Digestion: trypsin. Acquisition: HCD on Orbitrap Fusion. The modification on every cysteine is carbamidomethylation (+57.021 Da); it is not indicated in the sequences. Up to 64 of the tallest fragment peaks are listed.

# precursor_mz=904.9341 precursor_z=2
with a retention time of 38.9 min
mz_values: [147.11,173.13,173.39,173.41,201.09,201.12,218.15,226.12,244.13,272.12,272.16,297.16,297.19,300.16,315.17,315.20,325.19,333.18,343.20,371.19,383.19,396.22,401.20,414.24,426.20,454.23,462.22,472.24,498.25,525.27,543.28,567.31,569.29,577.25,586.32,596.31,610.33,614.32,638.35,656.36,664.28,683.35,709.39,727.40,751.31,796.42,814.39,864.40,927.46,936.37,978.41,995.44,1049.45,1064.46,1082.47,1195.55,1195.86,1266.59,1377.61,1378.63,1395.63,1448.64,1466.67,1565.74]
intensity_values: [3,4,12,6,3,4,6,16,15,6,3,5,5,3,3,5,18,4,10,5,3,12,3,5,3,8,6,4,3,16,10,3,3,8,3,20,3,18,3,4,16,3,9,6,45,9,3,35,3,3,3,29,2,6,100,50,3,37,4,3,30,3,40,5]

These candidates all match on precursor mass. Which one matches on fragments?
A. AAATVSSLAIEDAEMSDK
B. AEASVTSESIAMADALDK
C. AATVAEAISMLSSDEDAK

Final answer: C, AATVAEAISMLSSDEDAK.

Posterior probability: 0.99
Ions assigned: 1082.47 y(10); 1195.55 y(11); 751.31 y(7); 1466.67 y(14); 1266.59 y(12); 864.40 y(8); 1395.63 y(13); 995.44 y(9); 596.31 b(7)-H2O; 614.32 b(7); 325.19 b(4)-H2O; 664.28 y(6); 525.27 b(6)-H2O; 226.12 b(3)-H2O; 244.13 b(3); 396.22 b(5)-H2O; 343.20 b(4); 543.28 b(6); 796.42 b(9)-H2O; 709.39 b(8)-H2O; 577.25 y(5); 218.15 y(2); 462.22 y(4); 272.12 int. AEA; 1064.46 y(10)-H2O; 727.40 b(8); 1565.74 y(15); 371.19 int. VAEA; 315.20 a(4); 414.24 b(5); 201.12 y(2)-NH3; 333.18 y(3); 927.46 b(10)-H2O; 201.09 int. AE; 978.41 y(9)-NH3; 315.17 y(3)-H2O; 401.20 int. TVAE; 272.16 int. ATV; 147.11 y(1); 586.32 a(7); 300.16 int. VAE